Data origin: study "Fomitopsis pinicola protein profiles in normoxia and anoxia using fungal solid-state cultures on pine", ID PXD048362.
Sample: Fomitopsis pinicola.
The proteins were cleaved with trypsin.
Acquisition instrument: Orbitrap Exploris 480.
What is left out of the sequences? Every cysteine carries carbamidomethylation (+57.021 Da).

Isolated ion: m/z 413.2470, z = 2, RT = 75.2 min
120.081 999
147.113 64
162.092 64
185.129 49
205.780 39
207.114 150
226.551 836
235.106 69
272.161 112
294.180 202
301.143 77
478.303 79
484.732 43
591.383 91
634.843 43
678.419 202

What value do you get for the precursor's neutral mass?
824.479 Da, calculated as (m/z − 1.00728) × 2.

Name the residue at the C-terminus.
Residue: lysine (K).

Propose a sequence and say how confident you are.
FSLALFK
Certainty: 99%
Alternatives: none found

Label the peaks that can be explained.
120.081 = immonium F | 147.113 = y1 | 185.129 = internal LA | 207.114 = a2 | 235.106 = b2 | 272.161 = internal SLA | 294.180 = y2 | 478.303 = y4 | 591.383 = y5 | 678.419 = y6

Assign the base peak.
Ion immonium F is the peak at m/z 120.081: the immonium ion of phenylalanine.

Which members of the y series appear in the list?
y1, y2, y4, y5 and y6.

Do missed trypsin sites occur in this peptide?
No missed cleavages.